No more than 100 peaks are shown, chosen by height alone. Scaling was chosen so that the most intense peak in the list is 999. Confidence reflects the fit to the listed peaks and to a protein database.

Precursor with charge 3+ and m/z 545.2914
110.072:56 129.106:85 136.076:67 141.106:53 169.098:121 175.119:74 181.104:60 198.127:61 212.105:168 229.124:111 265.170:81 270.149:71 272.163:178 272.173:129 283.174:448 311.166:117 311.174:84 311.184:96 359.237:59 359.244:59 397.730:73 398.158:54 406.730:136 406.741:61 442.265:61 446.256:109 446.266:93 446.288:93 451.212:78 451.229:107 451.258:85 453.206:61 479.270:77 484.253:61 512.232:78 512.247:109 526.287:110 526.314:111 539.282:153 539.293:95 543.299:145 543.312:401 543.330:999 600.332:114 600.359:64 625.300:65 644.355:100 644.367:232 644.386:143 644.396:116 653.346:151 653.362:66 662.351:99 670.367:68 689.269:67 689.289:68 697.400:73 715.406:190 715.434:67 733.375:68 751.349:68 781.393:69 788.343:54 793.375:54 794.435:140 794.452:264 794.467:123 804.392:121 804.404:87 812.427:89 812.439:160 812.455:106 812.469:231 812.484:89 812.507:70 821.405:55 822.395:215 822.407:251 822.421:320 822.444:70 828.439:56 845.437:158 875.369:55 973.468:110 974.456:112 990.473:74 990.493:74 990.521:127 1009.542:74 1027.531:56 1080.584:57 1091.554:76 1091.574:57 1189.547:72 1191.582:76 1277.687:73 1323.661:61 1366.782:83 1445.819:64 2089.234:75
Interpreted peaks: y1 = 175.119 | b3 = 212.105 | y5++ = 272.163 | a4 = 283.174 | b4 = 311.174 | y3 = 359.237 | y8-H2O++ = 397.730 | y8++ = 406.730 | y4 = 446.266 | int(PQASGA) = 512.247 | y5-NH3 = 526.287 | p-H2O+++ = 539.293 | y5 = 543.330 | y6 = 644.367 | y14-H2O++ = 653.346 | y14++ = 662.351 | y7-H2O = 697.400 | y7 = 715.406 | b9-H2O = 733.375 | y8-H2O = 794.452 | b10-H2O = 804.404 | y8 = 812.469 | b10 = 822.407 | b12-NH3 = 973.468 | b12 = 990.493 | y11-H2O = 1009.542 | y11 = 1027.531 | y12-H2O = 1080.584 | b13 = 1091.554
Best hit: GPGVPQASGAPATPSALR, probability 0.99
PTMs: none; Calculated monoisotopic mass: 1632.8584 Da; Error: -3.7 ppm; Share of listed intensity explained: 41%; Cleavages seen: 10 of 17; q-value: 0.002; Protein: Zinc transporter ZIP1 (SLC39A1, Q9NY26); Organism: Homo sapiens; Residues whose order the peaks leave open: G1-G3, P5-A7, S8-A10, A16-L17

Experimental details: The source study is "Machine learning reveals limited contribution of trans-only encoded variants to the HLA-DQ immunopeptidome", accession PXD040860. The analysed material came from Homo sapiens. Sample details: run type: fraction series; strain: IHW09043; material: HLA-homozygous B lymphoblastoid cells; medium: RPMI with 15% fetal bovine serum and sodium pyruvate; extract: HLA-DQ-bound peptides (SPVL3 antibody affinity eluate); fraction: RP-HPLC fraction 18. Prep note: protease digestion skipped. For these measurements the instrument was TripleTOF 5600.